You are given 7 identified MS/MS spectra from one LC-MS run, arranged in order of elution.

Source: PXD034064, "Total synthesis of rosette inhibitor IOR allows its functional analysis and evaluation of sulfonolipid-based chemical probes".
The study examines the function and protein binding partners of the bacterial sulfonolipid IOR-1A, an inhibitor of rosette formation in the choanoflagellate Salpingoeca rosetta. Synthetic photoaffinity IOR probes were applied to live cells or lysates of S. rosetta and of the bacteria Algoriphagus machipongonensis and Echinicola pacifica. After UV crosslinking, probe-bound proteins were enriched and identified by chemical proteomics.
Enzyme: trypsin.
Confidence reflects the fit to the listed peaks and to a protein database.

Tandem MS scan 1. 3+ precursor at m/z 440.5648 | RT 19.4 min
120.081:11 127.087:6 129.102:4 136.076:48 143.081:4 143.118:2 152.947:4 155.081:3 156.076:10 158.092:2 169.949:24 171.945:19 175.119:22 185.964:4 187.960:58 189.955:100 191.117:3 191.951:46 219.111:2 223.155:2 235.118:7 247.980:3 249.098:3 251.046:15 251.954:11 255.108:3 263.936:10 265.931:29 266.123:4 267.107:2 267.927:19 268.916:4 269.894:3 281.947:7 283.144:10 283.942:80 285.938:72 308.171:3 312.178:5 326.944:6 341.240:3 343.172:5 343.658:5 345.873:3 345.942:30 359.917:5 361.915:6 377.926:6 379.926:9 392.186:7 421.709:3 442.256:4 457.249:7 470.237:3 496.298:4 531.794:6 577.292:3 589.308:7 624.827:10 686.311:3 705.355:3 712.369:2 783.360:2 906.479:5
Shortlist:
1. AADRPPSEALHR (very likely)
Mods: none; Elemental formula: C55H90N20O18; Theoretical neutral mass: 1318.6742 Da; Matched intensity: 8%; Protein's organism: Salpingoeca rosetta
Peak labels:
120.081 11 unassigned
127.087 6 unassigned
129.102 4 unassigned
136.076 48 unassigned
143.081 4 b2
143.118 2 unassigned
152.947 4 unassigned
155.081 3 unassigned
156.076 10 unassigned
158.092 2 y1-NH3
169.949 24 unassigned
171.945 19 unassigned
175.119 22 y1
185.964 4 unassigned
187.960 58 unassigned
189.955 100 unassigned
191.117 3 unassigned
191.951 46 unassigned
219.111 2 unassigned
223.155 2 unassigned
235.118 7 unassigned
247.980 3 unassigned
249.098 3 unassigned
251.046 15 unassigned
251.954 11 unassigned
255.108 3 unassigned
263.936 10 unassigned
265.931 29 unassigned
266.123 4 unassigned
267.107 2 unassigned
267.927 19 unassigned
268.916 4 unassigned
269.894 3 unassigned
281.947 7 unassigned
283.144 10 unassigned
283.942 80 unassigned
285.938 72 unassigned
308.171 3 unassigned
312.178 5 y2
326.944 6 unassigned
341.240 3 unassigned
343.172 5 unassigned
343.658 5 unassigned
345.873 3 unassigned
345.942 30 unassigned
359.917 5 unassigned
361.915 6 unassigned
377.926 6 unassigned
379.926 9 unassigned
392.186 7 unassigned
421.709 3 unassigned
442.256 4 unassigned
457.249 7 unassigned
470.237 3 unassigned
496.298 4 y4
531.794 6 y9^2+
577.292 3 unassigned
589.308 7 y10^2+
624.827 10 y11^2+
686.311 3 unassigned
705.355 3 unassigned
712.369 2 y6
783.360 2 unassigned
906.479 5 y8

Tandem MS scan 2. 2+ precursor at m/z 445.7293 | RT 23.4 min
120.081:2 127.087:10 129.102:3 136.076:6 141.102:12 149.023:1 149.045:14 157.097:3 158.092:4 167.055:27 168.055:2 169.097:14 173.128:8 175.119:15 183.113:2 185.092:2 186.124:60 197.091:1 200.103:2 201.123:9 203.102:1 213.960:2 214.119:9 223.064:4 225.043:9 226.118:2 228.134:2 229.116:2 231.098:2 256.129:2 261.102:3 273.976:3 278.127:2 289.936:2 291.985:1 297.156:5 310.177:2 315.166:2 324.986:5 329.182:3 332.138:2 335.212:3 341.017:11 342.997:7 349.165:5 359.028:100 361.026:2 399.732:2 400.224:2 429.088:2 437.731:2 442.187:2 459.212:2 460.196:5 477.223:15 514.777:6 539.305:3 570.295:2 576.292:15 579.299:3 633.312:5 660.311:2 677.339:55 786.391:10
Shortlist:
1. NVTVQACR (very likely)
Protein's organism: Salpingoeca rosetta
Peak labels:
120.081 2 unassigned
127.087 10 unassigned
129.102 3 unassigned
136.076 6 unassigned
141.102 12 unassigned
149.023 1 unassigned
149.045 14 unassigned
157.097 3 unassigned
158.092 4 y1-NH3
167.055 27 unassigned
168.055 2 unassigned
169.097 14 unassigned
173.128 8 unassigned
175.119 15 y1
183.113 2 unassigned
185.092 2 unassigned
186.124 60 a2
197.091 1 b2-NH3
200.103 2 unassigned
201.123 9 unassigned
203.102 1 unassigned
213.960 2 unassigned
214.119 9 b2
223.064 4 unassigned
225.043 9 unassigned
226.118 2 unassigned
228.134 2 unassigned
229.116 2 unassigned
231.098 2 unassigned
256.129 2 unassigned
261.102 3 y2-NH3
273.976 3 unassigned
278.127 2 y2
289.936 2 unassigned
291.985 1 unassigned
297.156 5 b3-H2O
310.177 2 unassigned
315.166 2 b3
324.986 5 unassigned
329.182 3 int. TVQ
332.138 2 y3-NH3
335.212 3 unassigned
341.017 11 unassigned
342.997 7 unassigned
349.165 5 y3
359.028 100 unassigned
361.026 2 unassigned
399.732 2 unassigned
400.224 2 unassigned
429.088 2 unassigned
437.731 2 unassigned
442.187 2 unassigned
459.212 2 y4-H2O
460.196 5 y4-NH3
477.223 15 y4
514.777 6 unassigned
539.305 3 unassigned
570.295 2 unassigned
576.292 15 y5
579.299 3 unassigned
633.312 5 unassigned
660.311 2 y6-NH3
677.339 55 y6
786.391 10 unassigned

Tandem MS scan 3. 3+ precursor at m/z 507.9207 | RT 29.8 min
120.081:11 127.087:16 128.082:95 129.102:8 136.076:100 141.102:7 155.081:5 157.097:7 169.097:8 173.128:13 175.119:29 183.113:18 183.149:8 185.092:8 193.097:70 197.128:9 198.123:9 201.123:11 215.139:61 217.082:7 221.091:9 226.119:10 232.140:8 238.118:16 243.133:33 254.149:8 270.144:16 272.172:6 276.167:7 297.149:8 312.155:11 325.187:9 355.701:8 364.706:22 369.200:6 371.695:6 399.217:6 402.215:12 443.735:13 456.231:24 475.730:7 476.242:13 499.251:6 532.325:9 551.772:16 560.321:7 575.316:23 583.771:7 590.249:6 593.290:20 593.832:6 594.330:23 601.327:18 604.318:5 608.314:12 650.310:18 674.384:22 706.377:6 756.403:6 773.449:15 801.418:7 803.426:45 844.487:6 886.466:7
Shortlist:
1. IELSEM[+15.9949]PLHSHGR (near certain)
Mods: oxidation on M6; Elemental formula: C64H104N20O21S; Theoretical neutral mass: 1520.7406 Da; Matched intensity: 29%
Peak labels:
120.081 11 unassigned
127.087 16 unassigned
128.082 95 unassigned
129.102 8 unassigned
136.076 100 unassigned
141.102 7 unassigned
155.081 5 unassigned
157.097 7 unassigned
169.097 8 unassigned
173.128 13 unassigned
175.119 29 y1
183.113 18 unassigned
183.149 8 unassigned
185.092 8 unassigned
193.097 70 unassigned
197.128 9 unassigned
198.123 9 unassigned
201.123 11 unassigned
215.139 61 a2
217.082 7 unassigned
221.091 9 unassigned
226.119 10 unassigned
232.140 8 y2
238.118 16 unassigned
243.133 33 b2
254.149 8 unassigned
270.144 16 unassigned
272.172 6 unassigned
276.167 7 unassigned
297.149 8 y5^2+
312.155 11 unassigned
325.187 9 unassigned
355.701 8 unassigned
364.706 22 unassigned
369.200 6 y3
371.695 6 unassigned
399.217 6 unassigned
402.215 12 y7^2+
443.735 13 y8-CH4SO^2+
456.231 24 y4
475.730 7 y8^2+
476.242 13 unassigned
499.251 6 unassigned
532.325 9 unassigned
551.772 16 y10-CH4SO^2+
560.321 7 unassigned
575.316 23 unassigned
583.771 7 y10^2+
590.249 6 unassigned
593.290 20 y5
593.832 6 unassigned
594.330 23 unassigned
601.327 18 unassigned
604.318 5 unassigned
608.314 12 unassigned
650.310 18 unassigned
674.384 22 unassigned
706.377 6 y6
756.403 6 unassigned
773.449 15 unassigned
801.418 7 unassigned
803.426 45 y7
844.487 6 unassigned
886.466 7 y8-CH4SO

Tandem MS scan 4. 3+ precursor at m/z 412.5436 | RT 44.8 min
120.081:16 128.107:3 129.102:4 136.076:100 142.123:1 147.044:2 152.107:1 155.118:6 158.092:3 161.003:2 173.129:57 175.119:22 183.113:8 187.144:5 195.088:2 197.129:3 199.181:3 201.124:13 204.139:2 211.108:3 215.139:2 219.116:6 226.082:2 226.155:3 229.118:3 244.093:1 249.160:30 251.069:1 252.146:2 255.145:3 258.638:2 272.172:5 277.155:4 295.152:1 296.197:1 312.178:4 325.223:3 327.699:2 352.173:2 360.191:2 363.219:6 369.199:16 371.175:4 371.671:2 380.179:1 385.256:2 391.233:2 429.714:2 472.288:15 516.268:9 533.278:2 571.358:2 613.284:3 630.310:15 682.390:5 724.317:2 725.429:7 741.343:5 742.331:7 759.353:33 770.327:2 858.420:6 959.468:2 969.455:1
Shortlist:
1. YLTVENFGHR (near certain)
Mods: none; Elemental formula: C56H82N16O16; Theoretical neutral mass: 1234.6095 Da; Matched intensity: 81%; Protein's organism: Salpingoeca rosetta
Peak labels:
120.081 16 immonium F
128.107 3 unassigned
129.102 4 unassigned
136.076 100 immonium Y
142.123 1 unassigned
147.044 2 unassigned
152.107 1 unassigned
155.118 6 unassigned
158.092 3 y1-NH3
161.003 2 unassigned
173.129 57 int. TV-CO
175.119 22 y1
183.113 8 int. TV-H2O
187.144 5 int. LT-CO
195.088 2 int. GH
197.129 3 int. LT-H2O
199.181 3 unassigned
201.124 13 int. TV
204.139 2 unassigned
211.108 3 int. VE-H2O
215.139 2 int. LT
219.116 6 unassigned
226.082 2 int. EN-H2O
226.155 3 unassigned
229.118 3 int. VE
244.093 1 int. EN
249.160 30 a2
251.069 1 unassigned
252.146 2 unassigned
255.145 3 unassigned
258.638 2 y4^2+
272.172 5 unassigned
277.155 4 b2
295.152 1 y2-NH3
296.197 1 unassigned
312.178 4 y2
325.223 3 unassigned
327.699 2 unassigned
352.173 2 y3-NH3
360.191 2 b3-H2O
363.219 6 unassigned
369.199 16 y3
371.175 4 y6-H2O^2+
371.671 2 y6-NH3^2+
380.179 1 y6^2+
385.256 2 unassigned
391.233 2 unassigned
429.714 2 y7^2+
472.288 15 unassigned
516.268 9 y4
533.278 2 unassigned
571.358 2 unassigned
613.284 3 y5-NH3
630.310 15 y5
682.390 5 unassigned
724.317 2 unassigned
725.429 7 unassigned
741.343 5 y6-H2O
742.331 7 y6-NH3
759.353 33 y6
770.327 2 unassigned
858.420 6 y7
959.468 2 y8
969.455 1 unassigned

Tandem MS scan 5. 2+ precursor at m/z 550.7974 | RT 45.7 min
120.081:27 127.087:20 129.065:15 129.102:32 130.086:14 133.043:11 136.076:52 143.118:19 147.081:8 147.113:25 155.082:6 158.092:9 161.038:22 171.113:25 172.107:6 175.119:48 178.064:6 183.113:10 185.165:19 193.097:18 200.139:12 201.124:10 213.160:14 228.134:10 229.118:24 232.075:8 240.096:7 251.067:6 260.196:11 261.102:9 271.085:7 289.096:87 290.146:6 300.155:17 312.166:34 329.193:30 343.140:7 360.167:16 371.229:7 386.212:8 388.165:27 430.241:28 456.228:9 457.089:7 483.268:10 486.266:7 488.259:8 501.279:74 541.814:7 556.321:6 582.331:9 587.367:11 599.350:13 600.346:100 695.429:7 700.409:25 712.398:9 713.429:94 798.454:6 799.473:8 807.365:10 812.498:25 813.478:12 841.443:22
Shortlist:
1. GCQVLVATPGR (very likely)
Protein's organism: Salpingoeca rosetta
Peak labels:
120.081 27 unassigned
127.087 20 int. PG-CO
129.065 15 unassigned
129.102 32 unassigned
130.086 14 unassigned
133.043 11 a2
136.076 52 unassigned
143.118 19 int. VA-CO
147.081 8 unassigned
147.113 25 unassigned
155.082 6 int. PG
158.092 9 y1-NH3
161.038 22 b2
171.113 25 int. VA
172.107 6 unassigned
175.119 48 y1
178.064 6 unassigned
183.113 10 unassigned
185.165 19 int. VL-CO
193.097 18 unassigned
200.139 12 int. QV-CO
201.124 10 unassigned
213.160 14 int. VL
228.134 10 int. QV
229.118 24 unassigned
232.075 8 int. CQ
240.096 7 unassigned
251.067 6 unassigned
260.196 11 unassigned
261.102 9 a3
271.085 7 b3-H2O
289.096 87 b3
290.146 6 unassigned
300.155 17 unassigned
312.166 34 y3-NH3
329.193 30 y3
343.140 7 unassigned
360.167 16 a4
371.229 7 unassigned
386.212 8 unassigned
388.165 27 b4
430.241 28 y4
456.228 9 unassigned
457.089 7 unassigned
483.268 10 y5-H2O
486.266 7 unassigned
488.259 8 unassigned
501.279 74 y5
541.814 7 unassigned
556.321 6 unassigned
582.331 9 y6-H2O
587.367 11 unassigned
599.350 13 unassigned
600.346 100 y6
695.429 7 unassigned
700.409 25 unassigned
712.398 9 unassigned
713.429 94 y7
798.454 6 unassigned
799.473 8 unassigned
807.365 10 unassigned
812.498 25 y8
813.478 12 unassigned
841.443 22 unassigned

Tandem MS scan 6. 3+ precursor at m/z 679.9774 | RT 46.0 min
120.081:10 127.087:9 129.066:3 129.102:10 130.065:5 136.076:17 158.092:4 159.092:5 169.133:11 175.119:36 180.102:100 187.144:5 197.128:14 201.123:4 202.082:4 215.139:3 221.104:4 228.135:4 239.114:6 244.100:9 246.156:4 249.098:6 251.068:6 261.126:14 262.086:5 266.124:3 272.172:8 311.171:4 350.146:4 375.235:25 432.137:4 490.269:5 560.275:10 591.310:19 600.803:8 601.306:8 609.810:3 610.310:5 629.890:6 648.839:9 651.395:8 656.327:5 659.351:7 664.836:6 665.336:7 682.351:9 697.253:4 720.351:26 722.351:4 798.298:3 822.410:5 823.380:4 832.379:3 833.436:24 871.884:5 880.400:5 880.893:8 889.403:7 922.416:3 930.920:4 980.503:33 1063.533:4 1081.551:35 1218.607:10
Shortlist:
1. LM[+15.9949]NSDDQHTFIETDTVR (near certain)
Mods: oxidation on M2; Elemental formula: C84H132N24O33S; Theoretical neutral mass: 2036.9109 Da; Matched intensity: 54%; Protein's organism: Salpingoeca rosetta
Peak labels:
120.081 10 immonium F
127.087 9 unassigned
129.066 3 unassigned
129.102 10 unassigned
130.065 5 unassigned
136.076 17 unassigned
158.092 4 y1-NH3
159.092 5 unassigned
169.133 11 unassigned
175.119 36 y1
180.102 100 unassigned
187.144 5 unassigned
197.128 14 b2-CH4SO
201.123 4 int. TV
202.082 4 int. NS
215.139 3 unassigned
221.104 4 int. HT-H2O
228.135 4 unassigned
239.114 6 int. HT
244.100 9 unassigned
246.156 4 unassigned
249.098 6 unassigned
251.068 6 unassigned
261.126 14 b2
262.086 5 int. M[+15.9949]N
266.124 3 int. QH
272.172 8 unassigned
311.171 4 b3-CH4SO
350.146 4 unassigned
375.235 25 y3
432.137 4 int. NSDD
490.269 5 unassigned
560.275 10 unassigned
591.310 19 y5
600.803 8 y10-H2O^2+
601.306 8 y10-H2O^2+ 13C
609.810 3 y10^2+
610.310 5 unassigned
629.890 6 unassigned
648.839 9 unassigned
651.395 8 unassigned
656.327 5 unassigned
659.351 7 unassigned
664.836 6 y11-H2O^2+
665.336 7 y11-H2O^2+ 13C
682.351 9 unassigned
697.253 4 unassigned
720.351 26 y6
722.351 4 y12-H2O^2+
798.298 3 unassigned
822.410 5 unassigned
823.380 4 y14-H2O^2+
832.379 3 y14^2+
833.436 24 y7
871.884 5 unassigned
880.400 5 y15-H2O^2+
880.893 8 y15-NH3^2+
889.403 7 y15^2+
922.416 3 unassigned
930.920 4 unassigned
980.503 33 y8
1063.533 4 y9-H2O
1081.551 35 y9
1218.607 10 y10

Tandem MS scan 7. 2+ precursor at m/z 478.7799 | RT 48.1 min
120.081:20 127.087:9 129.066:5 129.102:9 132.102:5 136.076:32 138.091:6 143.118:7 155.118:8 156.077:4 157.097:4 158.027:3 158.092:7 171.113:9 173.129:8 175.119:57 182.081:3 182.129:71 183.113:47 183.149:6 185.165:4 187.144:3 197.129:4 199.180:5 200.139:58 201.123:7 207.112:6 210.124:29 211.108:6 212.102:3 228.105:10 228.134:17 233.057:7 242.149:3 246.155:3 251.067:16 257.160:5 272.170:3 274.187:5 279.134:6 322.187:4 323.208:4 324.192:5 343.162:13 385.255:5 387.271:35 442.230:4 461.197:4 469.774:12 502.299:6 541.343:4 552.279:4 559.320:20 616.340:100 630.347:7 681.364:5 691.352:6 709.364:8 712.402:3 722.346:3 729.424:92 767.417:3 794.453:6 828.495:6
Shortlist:
1. QVLGGDLVR (near certain)
Mods: none; Elemental formula: C41H73N13O13; Theoretical neutral mass: 955.5451 Da; Matched intensity: 57%; Protein's organism: Salpingoeca rosetta
Peak labels:
120.081 20 unassigned
127.087 9 unassigned
129.066 5 unassigned
129.102 9 unassigned
132.102 5 unassigned
136.076 32 unassigned
138.091 6 unassigned
143.118 7 int. LG-CO
155.118 8 unassigned
156.077 4 unassigned
157.097 4 unassigned
158.027 3 unassigned
158.092 7 y1-NH3
171.113 9 int. LG
173.129 8 unassigned
175.119 57 y1
182.081 3 unassigned
182.129 71 unassigned
183.113 47 unassigned
183.149 6 unassigned
185.165 4 unassigned
187.144 3 unassigned
197.129 4 unassigned
199.180 5 unassigned
200.139 58 a2
201.123 7 unassigned
207.112 6 unassigned
210.124 29 b2-H2O
211.108 6 b2-NH3
212.102 3 unassigned
228.105 10 unassigned
228.134 17 b2
233.057 7 unassigned
242.149 3 unassigned
246.155 3 unassigned
251.067 16 unassigned
257.160 5 y2-NH3
272.170 3 unassigned
274.187 5 y2
279.134 6 unassigned
322.187 4 unassigned
323.208 4 b3-H2O
324.192 5 b3-NH3
343.162 13 int. LGGD
385.255 5 unassigned
387.271 35 y3
442.230 4 unassigned
461.197 4 unassigned
469.774 12 prec-H2O^2+
502.299 6 y4
541.343 4 unassigned
552.279 4 b6-H2O
559.320 20 y5
616.340 100 y6
630.347 7 unassigned
681.364 5 unassigned
691.352 6 unassigned
709.364 8 unassigned
712.402 3 y7-NH3
722.346 3 unassigned
729.424 92 y7
767.417 3 unassigned
794.453 6 unassigned
828.495 6 y8